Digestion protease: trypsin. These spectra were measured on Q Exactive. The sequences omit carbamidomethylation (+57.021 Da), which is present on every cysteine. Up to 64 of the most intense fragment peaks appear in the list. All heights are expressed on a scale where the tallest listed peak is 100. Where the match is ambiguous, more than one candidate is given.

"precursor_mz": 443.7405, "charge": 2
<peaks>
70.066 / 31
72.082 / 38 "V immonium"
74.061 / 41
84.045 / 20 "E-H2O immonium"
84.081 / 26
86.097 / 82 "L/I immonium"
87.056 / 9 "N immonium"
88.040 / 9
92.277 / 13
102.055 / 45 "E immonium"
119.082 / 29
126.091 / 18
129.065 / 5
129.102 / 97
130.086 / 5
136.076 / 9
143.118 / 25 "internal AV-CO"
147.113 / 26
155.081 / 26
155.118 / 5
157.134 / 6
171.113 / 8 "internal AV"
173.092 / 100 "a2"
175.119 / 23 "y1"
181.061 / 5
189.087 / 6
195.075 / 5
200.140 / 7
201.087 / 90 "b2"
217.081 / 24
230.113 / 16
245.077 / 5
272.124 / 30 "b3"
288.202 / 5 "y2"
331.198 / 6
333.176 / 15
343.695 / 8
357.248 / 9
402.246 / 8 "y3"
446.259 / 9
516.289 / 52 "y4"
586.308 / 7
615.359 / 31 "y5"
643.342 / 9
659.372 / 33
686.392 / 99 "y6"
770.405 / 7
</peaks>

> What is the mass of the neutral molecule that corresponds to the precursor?
885.466 Da, obtained as 2 × (m/z − 1.00728).

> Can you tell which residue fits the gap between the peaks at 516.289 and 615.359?
The gap amounts to 99.070; the matching residue is valine (V) at residue mass 99.068.

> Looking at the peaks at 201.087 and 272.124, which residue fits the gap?
Gap of 71.037 observed, consistent with residue mass 71.037 for alanine (A).

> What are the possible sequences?
AEAVNNLR - 0.99

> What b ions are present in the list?
b2 and b3.

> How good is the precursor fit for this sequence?
The theoretical m/z is 443.7407, which gives an error of -0.4 ppm.

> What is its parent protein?
phosphoenolpyruvate carboxylase (PEPC1, W8VKT0, Thalassiosira pseudonana), residues 172 to 179; the same sequence is also encoded elsewhere (other genes: 1).

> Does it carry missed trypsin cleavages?
It has none.